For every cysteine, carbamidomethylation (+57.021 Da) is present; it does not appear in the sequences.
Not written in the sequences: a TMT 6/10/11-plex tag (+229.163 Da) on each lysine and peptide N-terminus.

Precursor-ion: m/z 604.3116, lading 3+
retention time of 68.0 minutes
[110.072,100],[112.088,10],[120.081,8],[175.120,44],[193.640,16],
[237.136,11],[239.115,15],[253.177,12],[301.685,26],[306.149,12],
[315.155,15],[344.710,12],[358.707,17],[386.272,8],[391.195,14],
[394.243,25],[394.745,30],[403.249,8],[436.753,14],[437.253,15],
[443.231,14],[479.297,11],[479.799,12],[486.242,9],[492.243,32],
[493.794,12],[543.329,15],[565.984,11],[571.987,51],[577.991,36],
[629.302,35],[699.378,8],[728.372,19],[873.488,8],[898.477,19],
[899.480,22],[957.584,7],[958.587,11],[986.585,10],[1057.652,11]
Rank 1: RFS[Phospho]NVGLVHTSER
How sure: 99%
Modified residues: phosphorylation on S3; Chemical formula: C72[13C]4H125N23[15N]O25P; Theoretical neutral mass: 1809.9090 Da; Explained intensity: 56%; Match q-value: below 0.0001; Source protein: SRC kinase signaling inhibitor 1 (Srcin1, Q9QWI6); Species: Mus musculus; Stretches of unproven order: F2-V5, G6-L7, S11-E12
Interpreted peaks:
[110.072,100] [imm(H)],[112.088,10] [imm(R-NH3)],[120.081,8] [imm(F)],[175.120,44] [y1],[193.640,16] [b1 2+],
[237.136,11] [internal VH],[239.115,15] [internal HT],[253.177,12] [unassigned],[301.685,26] [b3-H3PO4 2+],[306.149,12] [y5-H2O 2+],
[315.155,15] [y5 2+],[344.710,12] [unassigned],[358.707,17] [b4-H3PO4 2+],[386.272,8] [b1],[391.195,14] [y3],
[394.243,25] [unassigned],[394.745,30] [unassigned],[403.249,8] [unassigned],[436.753,14] [b6-H3PO4 2+],[437.253,15] [b6-H3PO4 2+ isotope],
[443.231,14] [unassigned],[479.297,11] [unassigned],[479.799,12] [unassigned],[486.242,9] [unassigned],[492.243,32] [y4],
[493.794,12] [unassigned],[543.329,15] [unassigned],[565.984,11] [unassigned],[571.987,51] [unassigned],[577.991,36] [unassigned],
[629.302,35] [y5],[699.378,8] [unassigned],[728.372,19] [y6],[873.488,8] [unassigned],[898.477,19] [y8],
[899.480,22] [unassigned],[957.584,7] [unassigned],[958.587,11] [unassigned],[986.585,10] [unassigned],[1057.652,11] [unassigned]

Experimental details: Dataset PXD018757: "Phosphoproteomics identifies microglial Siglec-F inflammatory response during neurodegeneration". Source organism: Mus musculus. The peptides come from proteins digested with trypsin. Method used for fragmentation: HCD.